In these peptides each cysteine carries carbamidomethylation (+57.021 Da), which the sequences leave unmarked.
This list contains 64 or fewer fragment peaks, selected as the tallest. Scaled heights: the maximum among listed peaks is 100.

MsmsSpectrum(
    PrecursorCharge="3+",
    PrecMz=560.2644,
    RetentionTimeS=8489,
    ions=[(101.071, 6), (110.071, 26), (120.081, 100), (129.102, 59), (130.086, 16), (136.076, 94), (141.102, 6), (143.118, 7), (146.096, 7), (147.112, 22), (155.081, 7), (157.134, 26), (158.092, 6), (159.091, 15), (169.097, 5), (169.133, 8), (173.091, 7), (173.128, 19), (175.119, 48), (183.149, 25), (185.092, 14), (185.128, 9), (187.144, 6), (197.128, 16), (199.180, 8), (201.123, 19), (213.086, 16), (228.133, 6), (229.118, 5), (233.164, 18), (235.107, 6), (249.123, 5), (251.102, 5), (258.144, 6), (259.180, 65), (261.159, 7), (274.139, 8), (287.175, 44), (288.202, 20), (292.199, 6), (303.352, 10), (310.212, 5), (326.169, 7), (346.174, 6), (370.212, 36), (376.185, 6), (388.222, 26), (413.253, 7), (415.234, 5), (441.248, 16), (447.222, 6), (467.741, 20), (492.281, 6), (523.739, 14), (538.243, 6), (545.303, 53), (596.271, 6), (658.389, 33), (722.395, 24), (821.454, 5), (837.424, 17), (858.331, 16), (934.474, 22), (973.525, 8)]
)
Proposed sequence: IGYDFM(ox)DYLGAELR, probability 45%; alternatively LGYDFM(ox)DYLGAELR, probability 45%
Leucine and isoleucine cannot be told apart here.
Explained peaks, taking the likeliest candidate: [(120.081, "imm F"), (136.076, "imm Y"), (545.303, "y5"), (175.119, "y1"), (658.389, "y6"), (288.202, "y2"), (858.331, "b7"), (143.118, "a2"), (596.271, "b5"), (158.092, "y1-NH3"), (821.454, "y7")]

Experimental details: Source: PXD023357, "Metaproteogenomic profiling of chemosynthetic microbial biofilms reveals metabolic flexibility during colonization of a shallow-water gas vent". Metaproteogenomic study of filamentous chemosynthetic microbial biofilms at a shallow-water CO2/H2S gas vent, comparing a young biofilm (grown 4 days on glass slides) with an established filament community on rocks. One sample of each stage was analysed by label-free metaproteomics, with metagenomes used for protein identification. The sample: organism: microbial mat metagenome (Epsilon- and Gammaproteobacteria); material: filamentous microbial biofilm; setting: shallow-water marine gas vent, about 3 m depth; extract: total protein, Laemmli buffer and urea, in-gel trypsin digest; method: label-free nanoLC-MS/MS, C18, Q Exactive HF, data-dependent acquisition. Protease: trypsin.